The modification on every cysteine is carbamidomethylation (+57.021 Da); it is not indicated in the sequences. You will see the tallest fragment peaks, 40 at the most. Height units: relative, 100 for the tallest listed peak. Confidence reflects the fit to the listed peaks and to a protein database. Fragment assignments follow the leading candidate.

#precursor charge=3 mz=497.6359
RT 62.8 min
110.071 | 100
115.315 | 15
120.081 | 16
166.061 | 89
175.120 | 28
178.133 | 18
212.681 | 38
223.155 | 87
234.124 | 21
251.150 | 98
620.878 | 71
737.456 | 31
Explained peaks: 175.12 y1; 737.46 y7; 620.88 y11++; 251.15 b2; 223.16 a2; 110.07 Imm-H
Rank 1: IHLAYRPGVPLVR, 90%
PTMs: none | Chemical formula: C70H115N21O15 | Intensity explained: 68% | Bond coverage: 3 of 12 | Protein match: Imidazolonepropionase (hutI, A0ACD4B7A1) | Measured neutral mass: 1489.886 Da | Residues the ladder does not order: I1-H2, L3-R6, P7-V12

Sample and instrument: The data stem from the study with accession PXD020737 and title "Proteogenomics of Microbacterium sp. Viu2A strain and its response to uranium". The origin of the sample is Microbacterium sp. Recorded for this sample: strain: Viu2A. Digested with trypsin. Source instrument: Q Exactive HF.